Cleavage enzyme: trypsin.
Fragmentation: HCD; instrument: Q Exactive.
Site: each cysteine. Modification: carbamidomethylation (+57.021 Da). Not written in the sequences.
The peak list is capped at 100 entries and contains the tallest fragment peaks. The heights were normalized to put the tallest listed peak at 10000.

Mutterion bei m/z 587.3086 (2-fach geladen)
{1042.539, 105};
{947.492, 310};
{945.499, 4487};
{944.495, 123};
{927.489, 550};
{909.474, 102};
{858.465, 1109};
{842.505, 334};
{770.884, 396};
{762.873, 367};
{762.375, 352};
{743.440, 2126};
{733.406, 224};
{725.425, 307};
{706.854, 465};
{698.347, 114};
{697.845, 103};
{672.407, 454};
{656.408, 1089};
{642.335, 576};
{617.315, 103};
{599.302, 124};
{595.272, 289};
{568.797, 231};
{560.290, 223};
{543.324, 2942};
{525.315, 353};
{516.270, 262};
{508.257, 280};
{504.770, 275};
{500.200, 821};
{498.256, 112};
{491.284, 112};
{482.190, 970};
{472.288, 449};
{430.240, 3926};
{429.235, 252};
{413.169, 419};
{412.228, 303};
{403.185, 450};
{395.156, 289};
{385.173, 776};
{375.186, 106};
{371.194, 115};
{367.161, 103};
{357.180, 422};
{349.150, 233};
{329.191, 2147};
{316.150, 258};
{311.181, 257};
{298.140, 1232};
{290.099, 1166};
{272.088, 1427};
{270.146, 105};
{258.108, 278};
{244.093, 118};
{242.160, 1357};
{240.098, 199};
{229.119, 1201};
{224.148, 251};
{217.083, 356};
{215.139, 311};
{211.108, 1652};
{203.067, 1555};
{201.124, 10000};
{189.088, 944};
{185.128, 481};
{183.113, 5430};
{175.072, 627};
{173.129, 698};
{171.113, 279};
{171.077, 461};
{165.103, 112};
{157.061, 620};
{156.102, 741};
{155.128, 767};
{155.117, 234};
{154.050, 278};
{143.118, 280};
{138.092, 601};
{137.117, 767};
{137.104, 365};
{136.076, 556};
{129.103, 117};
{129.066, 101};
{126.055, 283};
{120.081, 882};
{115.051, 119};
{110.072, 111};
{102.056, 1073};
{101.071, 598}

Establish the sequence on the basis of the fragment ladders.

At charge 2+, a precursor m/z of 587.3086 gives a neutral mass of 1172.603 Da.

The y series goes from the C-terminus, and its starting value is water plus a proton (19.018):
y1 155.128: +136.110 = K(+8.01)
y2 242.160: +87.032 = S
y3 329.191: +87.031 = S
y4 430.240: +101.049 = T
y5 543.324: +113.084 = L/I
y6 656.408: +113.084 = L/I
y7 743.440: +87.032 = S
y8 858.465: +115.025 = D
y9 945.499: +87.034 = S
Spacing between the final y ion and MH+: 228.11 = a gap, perhaps D + L/I, or E + V, or M + P

The b ions, taken from the N-terminus, build up from a proton (1.007):
b2 229.119: +228.112 = a gap, perhaps D + L/I, or E + V, or M + P
b3 316.150: +87.031 = S

Reading, N- to C-terminus: <gap 228.112>SDSLLTSSK[Label:13C(6)15N(2)] (unresolved stretches are given as masses). L is written for L/I.

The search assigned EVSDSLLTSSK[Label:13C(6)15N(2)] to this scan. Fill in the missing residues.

Gap 228.112 -> EV (228.111)
The whole peptide comes to 1172.602 Da, against 1172.603 measured.

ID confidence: 99%
Assignments: 102.056 -> a1, 137.117 -> y1-H2O, 155.128 -> y1, 157.061 -> internal SS-H2O, 171.077 -> internal TS-H2O, 175.072 -> internal SS, 189.088 -> internal TS, 201.124 -> a2, 203.067 -> internal SD, 211.108 -> b2-H2O, 215.139 -> internal LT, 224.148 -> y2-H2O, 229.119 -> b2, 242.160 -> y2, 272.088 -> internal SDS-H2O, 290.099 -> internal SDS, 298.140 -> b3-H2O, 311.181 -> y3-H2O, 316.150 -> b3, 329.191 -> y3, 403.185 -> internal SDSL, 412.228 -> y4-H2O, 413.169 -> b4-H2O, 429.235 -> internal DSLL, 430.240 -> y4, 500.200 -> b5-H2O, 525.315 -> y5-H2O, 543.324 -> y5, 656.408 -> y6, 725.425 -> y7-H2O, 743.440 -> y7, 858.465 -> y8, 927.489 -> y9-H2O, 945.499 -> y9